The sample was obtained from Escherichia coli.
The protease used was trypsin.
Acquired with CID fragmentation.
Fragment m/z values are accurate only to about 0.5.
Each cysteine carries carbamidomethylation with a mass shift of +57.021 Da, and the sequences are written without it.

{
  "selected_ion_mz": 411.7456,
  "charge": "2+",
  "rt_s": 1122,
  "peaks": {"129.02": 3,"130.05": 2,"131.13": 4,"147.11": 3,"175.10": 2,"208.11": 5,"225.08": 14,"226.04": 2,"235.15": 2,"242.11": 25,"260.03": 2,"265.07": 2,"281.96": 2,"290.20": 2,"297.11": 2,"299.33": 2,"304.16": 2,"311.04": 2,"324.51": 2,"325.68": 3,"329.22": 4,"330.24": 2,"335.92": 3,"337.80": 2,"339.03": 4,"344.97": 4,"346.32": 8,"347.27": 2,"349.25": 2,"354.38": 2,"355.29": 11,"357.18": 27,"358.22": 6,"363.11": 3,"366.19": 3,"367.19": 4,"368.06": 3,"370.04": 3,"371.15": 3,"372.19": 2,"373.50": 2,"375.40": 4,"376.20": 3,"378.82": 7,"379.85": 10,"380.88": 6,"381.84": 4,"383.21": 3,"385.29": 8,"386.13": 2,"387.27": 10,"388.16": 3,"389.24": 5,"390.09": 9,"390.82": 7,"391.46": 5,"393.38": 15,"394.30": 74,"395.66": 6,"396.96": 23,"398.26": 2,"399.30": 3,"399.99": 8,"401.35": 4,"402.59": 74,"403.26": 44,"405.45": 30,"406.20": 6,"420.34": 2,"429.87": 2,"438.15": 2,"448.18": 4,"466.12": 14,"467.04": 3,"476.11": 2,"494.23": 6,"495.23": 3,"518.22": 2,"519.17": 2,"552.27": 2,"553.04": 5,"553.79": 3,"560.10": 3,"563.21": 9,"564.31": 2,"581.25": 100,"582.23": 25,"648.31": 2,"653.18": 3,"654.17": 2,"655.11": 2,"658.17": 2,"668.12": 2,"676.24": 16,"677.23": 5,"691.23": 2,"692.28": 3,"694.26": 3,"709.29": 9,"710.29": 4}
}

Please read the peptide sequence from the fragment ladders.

Converting the precursor at m/z 411.7456 (2+) to neutral mass gives 821.477 Da.

y ladder, starting at 19.018 for water plus a proton, read from the C-terminus:
y1 147.11: +128.09 = K/Q
y2 260.03: +112.92 = L/I
y3 357.18: +97.15 = P
y4 494.23: +137.05 = H
y5 581.25: +87.02 = S
y6 709.29: +128.04 = K/Q
What remains between the final y ion and the whole peptide (MH+)? 113.19 = L/I

b-ion ladder, read starting at the N-terminus, from a single proton (1.007):
b2 242.11: +241.10 = a gap consistent with K/Q + L/I
b4 466.12: +224.01 = a gap consistent with H + S
b5 563.21: +97.09 = P
b6 676.24: +113.03 = L/I
Gap between the last b ion and the whole peptide (MH+, less water): 128.23 = K/Q

The matched peptide reads LQSHPLK and has a calculated mass of 821.476 Da. Note that the steps do not separate L from I or K from Q.

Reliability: 0.99
Annotated peaks: 147.11 -> y1 +K, 260.03 -> y2 +L, 357.18 -> y3 +P, 494.23 -> y4 +H, 581.25 -> y5 +S, 709.29 -> y6 +Q, 355.29 -> y6 2+, 242.11 -> b2 +LQ, 466.12 -> b4 +SH, 563.21 -> b5 +P, 676.24 -> b6 +L, 129.02 -> y1-H2O, 692.28 -> y6-NH3, 225.08 -> b2-NH3, 311.04 -> b3-H2O, 448.18 -> b4-H2O, 402.59 -> prec-H2O 2+, 358.22 -> y3 iso1, 467.04 -> b4 iso1, 582.23 -> y5 iso1, 677.23 -> b6 iso1, 710.29 -> y6 iso1